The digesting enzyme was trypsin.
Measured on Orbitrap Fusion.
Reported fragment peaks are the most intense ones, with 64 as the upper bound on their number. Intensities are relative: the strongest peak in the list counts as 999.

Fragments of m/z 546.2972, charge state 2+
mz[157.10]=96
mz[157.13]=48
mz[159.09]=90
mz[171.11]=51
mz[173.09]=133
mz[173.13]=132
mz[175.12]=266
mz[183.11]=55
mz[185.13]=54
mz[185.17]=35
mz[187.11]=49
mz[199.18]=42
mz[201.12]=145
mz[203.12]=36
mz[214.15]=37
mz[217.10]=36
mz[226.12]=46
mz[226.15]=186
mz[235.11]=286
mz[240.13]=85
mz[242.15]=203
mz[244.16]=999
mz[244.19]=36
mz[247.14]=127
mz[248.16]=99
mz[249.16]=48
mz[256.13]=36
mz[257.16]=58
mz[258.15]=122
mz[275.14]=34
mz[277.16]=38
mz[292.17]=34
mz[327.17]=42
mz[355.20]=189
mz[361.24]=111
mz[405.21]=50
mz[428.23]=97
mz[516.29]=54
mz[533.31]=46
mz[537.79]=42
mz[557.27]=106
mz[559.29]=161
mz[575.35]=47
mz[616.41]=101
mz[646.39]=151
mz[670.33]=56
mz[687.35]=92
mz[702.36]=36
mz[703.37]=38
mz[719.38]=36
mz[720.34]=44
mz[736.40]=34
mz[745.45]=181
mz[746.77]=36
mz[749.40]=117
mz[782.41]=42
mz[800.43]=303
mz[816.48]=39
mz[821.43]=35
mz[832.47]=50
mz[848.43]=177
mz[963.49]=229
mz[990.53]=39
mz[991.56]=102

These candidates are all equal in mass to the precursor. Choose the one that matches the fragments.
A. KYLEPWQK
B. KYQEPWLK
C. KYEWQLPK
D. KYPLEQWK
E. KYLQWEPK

E - KYLQWEPK.

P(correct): 0.99
Ions assigned: {"244.16": "y2", "559.29": "y4", "687.35": "y5", "800.43": "y6", "963.49": "y7", "292.17": "b2", "533.31": "b4", "719.38": "b5", "848.43": "b6", "226.15": "y2-H2O", "355.20": "y3-H2O", "670.33": "y5-NH3", "782.41": "y6-H2O", "275.14": "b2-NH3", "516.29": "b4-NH3", "702.36": "b5-NH3", "537.79": "precursor-NH3++", "405.21": "int(YLQ)", "428.23": "int(LQW)", "557.27": "int(LQWE)", "159.09": "immonium W"}
Probably mixed in: VGTSEAALLTK, 2+, precursor 545.31. Ions: b2 157.10, y2 248.16, b3 258.15, y3 361.24, y6 616.41, y7 745.45, y8 832.47